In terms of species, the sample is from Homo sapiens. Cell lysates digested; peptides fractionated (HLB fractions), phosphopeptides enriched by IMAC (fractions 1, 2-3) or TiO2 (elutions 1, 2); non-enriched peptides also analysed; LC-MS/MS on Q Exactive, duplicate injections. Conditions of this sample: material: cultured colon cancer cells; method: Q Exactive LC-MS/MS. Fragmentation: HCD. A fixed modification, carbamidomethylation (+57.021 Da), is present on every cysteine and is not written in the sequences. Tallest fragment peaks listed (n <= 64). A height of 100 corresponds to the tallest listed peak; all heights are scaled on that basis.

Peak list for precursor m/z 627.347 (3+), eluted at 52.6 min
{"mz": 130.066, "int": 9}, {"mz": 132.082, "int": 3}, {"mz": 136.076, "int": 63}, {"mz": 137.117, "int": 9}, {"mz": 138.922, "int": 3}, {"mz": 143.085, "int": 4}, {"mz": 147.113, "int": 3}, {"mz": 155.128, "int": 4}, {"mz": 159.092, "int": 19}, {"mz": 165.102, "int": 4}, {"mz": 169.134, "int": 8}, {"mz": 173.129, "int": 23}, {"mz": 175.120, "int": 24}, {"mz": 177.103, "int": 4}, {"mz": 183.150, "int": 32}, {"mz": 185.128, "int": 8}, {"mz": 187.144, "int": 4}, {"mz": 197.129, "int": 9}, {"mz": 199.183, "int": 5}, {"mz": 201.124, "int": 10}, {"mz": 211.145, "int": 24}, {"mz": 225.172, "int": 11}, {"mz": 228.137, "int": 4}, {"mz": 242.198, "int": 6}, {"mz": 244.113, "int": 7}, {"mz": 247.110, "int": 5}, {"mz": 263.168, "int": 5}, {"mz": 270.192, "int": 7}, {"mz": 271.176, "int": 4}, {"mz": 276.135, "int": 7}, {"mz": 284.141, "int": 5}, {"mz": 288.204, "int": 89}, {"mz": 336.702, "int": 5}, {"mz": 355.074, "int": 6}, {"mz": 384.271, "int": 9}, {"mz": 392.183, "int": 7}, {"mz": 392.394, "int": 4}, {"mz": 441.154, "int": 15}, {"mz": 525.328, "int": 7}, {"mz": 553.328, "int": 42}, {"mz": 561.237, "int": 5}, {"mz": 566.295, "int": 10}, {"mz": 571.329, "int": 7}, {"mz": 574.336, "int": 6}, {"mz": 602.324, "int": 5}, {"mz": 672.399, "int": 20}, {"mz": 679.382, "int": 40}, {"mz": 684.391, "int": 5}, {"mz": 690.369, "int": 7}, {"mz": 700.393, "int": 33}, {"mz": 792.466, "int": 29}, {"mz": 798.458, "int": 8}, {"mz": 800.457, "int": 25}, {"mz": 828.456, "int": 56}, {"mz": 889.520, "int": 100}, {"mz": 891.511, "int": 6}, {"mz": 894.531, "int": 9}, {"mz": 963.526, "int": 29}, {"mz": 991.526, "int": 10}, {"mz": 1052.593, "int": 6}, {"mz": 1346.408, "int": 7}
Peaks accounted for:
immonium Y	136.076
immonium W	159.092
y(1)	175.120
int IP-CO	183.150
int IP	211.145
a(2)	242.198
b(2)	270.192
y(2)-NH3	271.176
int FQ	276.135
int PW	284.141
y(2)	288.204
int IYD	392.183
a(4)	525.328
b(4)	553.328
y(4)	566.295
int PIIYD	602.324
a(5)	672.399
y(5)	679.382
b(5)	700.393
y(6)	792.466
a(6)	800.457
b(6)	828.456
y(7)	889.520
a(7)	963.526
b(7)	991.526
y(8)	1052.593
Plausible peptides:
1. RIPWFQYPIIYDIR, probability 99%
Modified residues: none; Elemental formula: C93H134N22O20; Matched intensity: 75%; Bonds covered: 10 of 13; Protein match: Prohibitin-2 (PHB2, Q99623); Measured neutral mass: 1879.019 Da; Residues the ladder does not order: R1-I2, P3-W4, Y11-D12